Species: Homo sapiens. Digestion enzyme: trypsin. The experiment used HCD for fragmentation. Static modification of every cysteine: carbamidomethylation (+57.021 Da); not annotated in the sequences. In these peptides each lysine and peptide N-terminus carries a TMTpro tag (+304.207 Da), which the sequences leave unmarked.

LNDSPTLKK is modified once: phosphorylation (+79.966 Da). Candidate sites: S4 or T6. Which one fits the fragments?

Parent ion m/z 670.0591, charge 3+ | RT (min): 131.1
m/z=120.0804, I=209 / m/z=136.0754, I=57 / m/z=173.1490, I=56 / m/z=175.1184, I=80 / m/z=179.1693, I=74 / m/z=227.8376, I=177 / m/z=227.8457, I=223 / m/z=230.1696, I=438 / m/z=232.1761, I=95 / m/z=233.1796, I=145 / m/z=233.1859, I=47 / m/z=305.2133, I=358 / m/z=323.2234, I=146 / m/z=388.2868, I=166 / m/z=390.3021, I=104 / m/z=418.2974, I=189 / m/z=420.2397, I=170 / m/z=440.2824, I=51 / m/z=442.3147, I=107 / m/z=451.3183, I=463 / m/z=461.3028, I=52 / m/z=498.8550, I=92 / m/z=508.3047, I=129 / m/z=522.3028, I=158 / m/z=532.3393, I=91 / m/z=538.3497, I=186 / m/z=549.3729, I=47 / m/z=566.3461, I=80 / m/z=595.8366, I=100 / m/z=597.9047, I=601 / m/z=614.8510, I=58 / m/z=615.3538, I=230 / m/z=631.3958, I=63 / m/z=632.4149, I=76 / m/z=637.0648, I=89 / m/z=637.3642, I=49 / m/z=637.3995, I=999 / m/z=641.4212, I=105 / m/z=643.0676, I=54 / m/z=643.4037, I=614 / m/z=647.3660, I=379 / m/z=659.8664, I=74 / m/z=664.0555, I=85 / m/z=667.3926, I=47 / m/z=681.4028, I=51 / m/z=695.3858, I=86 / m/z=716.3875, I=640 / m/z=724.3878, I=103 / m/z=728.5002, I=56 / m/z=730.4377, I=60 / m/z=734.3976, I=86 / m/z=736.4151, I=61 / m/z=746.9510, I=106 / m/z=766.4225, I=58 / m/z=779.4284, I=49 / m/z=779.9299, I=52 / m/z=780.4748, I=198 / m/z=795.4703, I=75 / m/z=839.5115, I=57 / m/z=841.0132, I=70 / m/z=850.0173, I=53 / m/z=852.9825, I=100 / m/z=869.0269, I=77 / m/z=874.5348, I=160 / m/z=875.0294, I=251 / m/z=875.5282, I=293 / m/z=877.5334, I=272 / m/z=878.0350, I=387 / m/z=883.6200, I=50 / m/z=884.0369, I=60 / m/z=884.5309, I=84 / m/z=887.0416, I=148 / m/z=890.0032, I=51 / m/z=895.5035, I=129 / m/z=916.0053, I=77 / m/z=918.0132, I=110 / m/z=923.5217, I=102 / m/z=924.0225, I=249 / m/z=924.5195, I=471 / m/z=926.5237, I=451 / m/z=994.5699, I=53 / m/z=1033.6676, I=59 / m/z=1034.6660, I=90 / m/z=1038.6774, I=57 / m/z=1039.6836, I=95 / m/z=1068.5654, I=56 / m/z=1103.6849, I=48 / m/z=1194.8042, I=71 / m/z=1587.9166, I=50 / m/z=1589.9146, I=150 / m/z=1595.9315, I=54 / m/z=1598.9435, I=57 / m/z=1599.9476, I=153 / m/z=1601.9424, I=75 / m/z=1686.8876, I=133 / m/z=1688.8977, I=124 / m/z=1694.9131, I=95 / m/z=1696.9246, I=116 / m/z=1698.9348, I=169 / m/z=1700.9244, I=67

The modification is on S4: LNDS[Phospho]PTLKK. Agreement with y4++ at 549.3729, y5++ at 597.9047 and y5 at 1194.8042 is found for S4 but not for T6.

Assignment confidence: very high, 99%
Interpreted peaks:
451.3183 → y1
883.6200 → y2
442.3147 → y2++
498.8550 → y3++
549.3729 → y4++
1194.8042 → y5
597.9047 → y5++
681.4028 → y6++
418.2974 → b1
532.3393 → b2
647.3660 → b3
779.4284 → b8++
632.4149 → y6-H3PO4++
746.9510 → y8-H3PO4++
716.3875 → b4-H3PO4
730.4377 → b8-H3PO4++
390.3021 → a1
637.3995 → prec-H3PO4+++
664.0555 → prec-H2O+++
305.2133 → cleaved tag
779.9299 → b8++ isotope